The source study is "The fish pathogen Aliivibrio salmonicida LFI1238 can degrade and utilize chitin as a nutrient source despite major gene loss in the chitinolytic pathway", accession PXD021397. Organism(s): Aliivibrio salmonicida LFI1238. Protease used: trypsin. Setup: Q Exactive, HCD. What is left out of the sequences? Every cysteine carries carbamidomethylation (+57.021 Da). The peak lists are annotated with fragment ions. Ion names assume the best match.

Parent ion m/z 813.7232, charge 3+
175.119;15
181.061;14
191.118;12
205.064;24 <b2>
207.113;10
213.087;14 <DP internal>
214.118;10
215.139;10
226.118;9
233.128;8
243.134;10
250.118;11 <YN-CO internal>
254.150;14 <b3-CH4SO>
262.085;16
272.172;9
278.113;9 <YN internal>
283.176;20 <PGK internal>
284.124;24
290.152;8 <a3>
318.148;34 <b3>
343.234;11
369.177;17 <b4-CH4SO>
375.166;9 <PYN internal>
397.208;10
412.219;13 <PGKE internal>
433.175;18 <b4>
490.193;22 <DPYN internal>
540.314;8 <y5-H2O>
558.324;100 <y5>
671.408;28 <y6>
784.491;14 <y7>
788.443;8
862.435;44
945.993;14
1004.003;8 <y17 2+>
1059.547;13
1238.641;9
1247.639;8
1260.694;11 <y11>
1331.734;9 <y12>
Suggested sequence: M[+15.9949]GIDPYNDWAANYQILPGKEK
Probability correct: 0.90
Theoretical neutral mass: 2438.1576 Da
Mass error: -4.0 ppm
Intensity explained: 60%
Cleavages seen: 8 of 20
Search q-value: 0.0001
Protein: DNA topoisomerase 1 (topA, B6EJI6)
Position in protein: 77-97
Neutral mass: 2438.148 Da
Residues the ladder does not order: M1-G2, P5-W9, A11-Q14, P17-K21